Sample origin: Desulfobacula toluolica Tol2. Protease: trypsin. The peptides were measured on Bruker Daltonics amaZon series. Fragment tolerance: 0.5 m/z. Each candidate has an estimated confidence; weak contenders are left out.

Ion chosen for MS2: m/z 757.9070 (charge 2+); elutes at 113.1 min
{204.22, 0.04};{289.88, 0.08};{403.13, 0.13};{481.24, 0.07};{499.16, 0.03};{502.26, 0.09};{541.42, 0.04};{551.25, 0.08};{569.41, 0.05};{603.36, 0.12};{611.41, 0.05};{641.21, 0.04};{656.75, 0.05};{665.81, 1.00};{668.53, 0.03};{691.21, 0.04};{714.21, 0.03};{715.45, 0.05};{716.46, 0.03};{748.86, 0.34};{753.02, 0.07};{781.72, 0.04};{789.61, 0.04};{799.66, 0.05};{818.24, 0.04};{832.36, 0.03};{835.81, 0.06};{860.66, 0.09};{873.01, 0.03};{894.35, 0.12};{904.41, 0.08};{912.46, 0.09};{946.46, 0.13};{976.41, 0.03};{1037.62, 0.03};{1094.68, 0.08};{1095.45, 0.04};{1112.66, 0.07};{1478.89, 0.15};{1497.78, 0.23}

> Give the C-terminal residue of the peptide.
R = arginine.

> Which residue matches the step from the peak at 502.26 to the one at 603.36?
The difference is 101.10, which corresponds to threonine (T), residue mass 101.05.

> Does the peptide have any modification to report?
No.

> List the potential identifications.
ALPSTVETITVLDR
How sure: 99%
Could also be: none found

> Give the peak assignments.
289.88	y2
403.13	y3
502.26	y4
541.42	a6
551.25	b6-H2O
569.41	b6
603.36	y5
665.81	y12++
748.86	precursor-H2O++
894.35	b9-H2O
912.46	b9
946.46	y8
1094.68	b11-H2O
1112.66	b11